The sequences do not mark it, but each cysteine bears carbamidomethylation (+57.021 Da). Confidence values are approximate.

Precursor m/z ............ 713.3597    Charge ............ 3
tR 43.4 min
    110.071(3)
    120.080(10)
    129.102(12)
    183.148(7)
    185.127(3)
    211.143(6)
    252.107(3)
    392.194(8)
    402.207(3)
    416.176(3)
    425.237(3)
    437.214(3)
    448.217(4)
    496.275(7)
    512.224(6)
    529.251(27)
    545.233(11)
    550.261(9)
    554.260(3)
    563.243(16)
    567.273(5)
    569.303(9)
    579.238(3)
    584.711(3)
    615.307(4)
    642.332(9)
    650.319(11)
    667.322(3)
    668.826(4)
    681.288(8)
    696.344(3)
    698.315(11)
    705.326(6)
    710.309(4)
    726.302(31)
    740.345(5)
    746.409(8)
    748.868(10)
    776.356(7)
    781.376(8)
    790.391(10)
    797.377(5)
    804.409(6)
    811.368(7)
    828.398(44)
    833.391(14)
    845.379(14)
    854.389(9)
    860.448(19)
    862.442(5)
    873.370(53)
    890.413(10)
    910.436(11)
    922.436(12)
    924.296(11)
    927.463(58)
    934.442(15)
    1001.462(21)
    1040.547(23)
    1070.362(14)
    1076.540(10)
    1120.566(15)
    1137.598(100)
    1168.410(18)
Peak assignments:
m/z 392.194: y3
m/z 529.251: y4
m/z 642.332: y5
m/z 828.398: y7
m/z 927.463: y8
m/z 1040.547: y9
m/z 1137.598: y10
m/z 569.303: y10++
m/z 448.217: b4
m/z 563.243: b5
m/z 726.302: b6
m/z 873.370: b7
m/z 1001.462: b8
m/z 748.868: b13++
m/z 129.102: y1-H2O
m/z 512.224: y4-NH3
m/z 696.344: y6-NH3
m/z 811.368: y7-NH3
m/z 910.436: y8-NH3
m/z 1120.566: y10-NH3
m/z 545.233: b5-H2O
m/z 845.379: a7
m/z 183.148: int. PL-CO
m/z 185.127: int. AI
m/z 211.143: int. PL
m/z 252.107: int. HN
m/z 416.176: int. GDKD
m/z 425.237: int. PLVD
m/z 437.214: int. DAIH
m/z 496.275: int. PLVDA
m/z 554.260: int. KDYF
m/z 110.071: imm. H
m/z 120.080: imm. F
Best hit: FGDKDYFKPLVDAIHNMK, very high
Molecular formula: C99H148N24O27S
Calculated monoisotopic mass: 2137.0666 Da
Mass error: -4.4 ppm
Share of listed intensity explained: 68%
Bonds covered: 11 of 17
Observed mass: 2137.057 Da
Order not shown by the fragments: F1-K4, D12-A13, N16-K18

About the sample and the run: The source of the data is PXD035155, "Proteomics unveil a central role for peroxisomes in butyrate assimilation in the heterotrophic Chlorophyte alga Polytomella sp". The sample analysed here came from Polytomella sp. SAG 198.80. The study asks which metabolic pathways let the non-photosynthetic green alga Polytomella sp. assimilate butyrate, a volatile fatty acid found in dark fermentation effluents. Cells were grown on acetate or butyrate at 1 gC/L, sampled in exponential phase and compared by label-free quantitative proteomics, with three biological replicates per carbon source. The sample: strain: SAG 198.80; material: cells; medium: HAP medium with acetate (1 gC/L); time: exponential growth phase. Enzyme used for proteolysis: trypsin. Spectrometer: Q Exactive HF.